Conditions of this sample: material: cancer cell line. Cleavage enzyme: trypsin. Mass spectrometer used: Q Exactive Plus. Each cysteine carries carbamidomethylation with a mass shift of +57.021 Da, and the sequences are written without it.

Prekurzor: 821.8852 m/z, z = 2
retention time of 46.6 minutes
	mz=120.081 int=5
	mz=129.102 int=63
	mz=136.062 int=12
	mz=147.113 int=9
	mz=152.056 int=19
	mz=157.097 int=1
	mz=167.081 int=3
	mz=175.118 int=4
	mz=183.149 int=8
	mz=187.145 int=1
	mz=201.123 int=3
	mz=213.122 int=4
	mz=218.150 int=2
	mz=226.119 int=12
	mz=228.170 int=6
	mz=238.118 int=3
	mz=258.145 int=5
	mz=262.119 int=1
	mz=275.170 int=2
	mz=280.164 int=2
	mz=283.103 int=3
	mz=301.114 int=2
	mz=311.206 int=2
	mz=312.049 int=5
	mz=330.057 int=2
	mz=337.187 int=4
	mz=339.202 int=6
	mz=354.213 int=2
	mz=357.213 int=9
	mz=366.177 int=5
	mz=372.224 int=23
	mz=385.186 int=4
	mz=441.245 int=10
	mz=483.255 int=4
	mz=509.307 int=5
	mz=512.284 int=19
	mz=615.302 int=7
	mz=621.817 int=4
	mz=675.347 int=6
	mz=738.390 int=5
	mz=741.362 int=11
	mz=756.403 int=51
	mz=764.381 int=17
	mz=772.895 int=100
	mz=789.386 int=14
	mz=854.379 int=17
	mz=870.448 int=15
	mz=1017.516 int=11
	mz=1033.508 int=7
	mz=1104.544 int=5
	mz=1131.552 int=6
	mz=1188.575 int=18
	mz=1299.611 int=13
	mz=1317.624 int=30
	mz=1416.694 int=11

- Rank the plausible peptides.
  KVEGNFNPFAS[+79.9663]PQK (almost certain, 99%)

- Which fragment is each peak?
  772.90 = parent-H3PO4^2+, 129.10 = y(1)-H2O, 756.40 = y(7)-H3PO4, 1317.62 = y(12)-H3PO4, 372.22 = y(3), 512.28 = y(5)-H3PO4, 1188.58 = y(11)-H3PO4, 854.38 = y(7), 870.45 = y(8)-H3PO4, 789.39 = b(7), 226.12 = internal PQ, 1416.69 = y(13)-H3PO4, 1017.52 = y(9)-H3PO4, 441.25 = y(4)-H3PO4, 147.11 = y(1), 357.21 = b(3), 1033.51 = b(9), 675.35 = b(6), 228.17 = b(2), 339.20 = b(3)-H2O, 1131.55 = y(10)-H3PO4, 120.08 = imm(F), 1104.54 = b(10), 258.15 = y(2)-NH3, 283.10 = internal EGN-H2O, 301.11 = internal EGN, 275.17 = y(2), 354.21 = y(3)-H2O, 262.12 = internal NF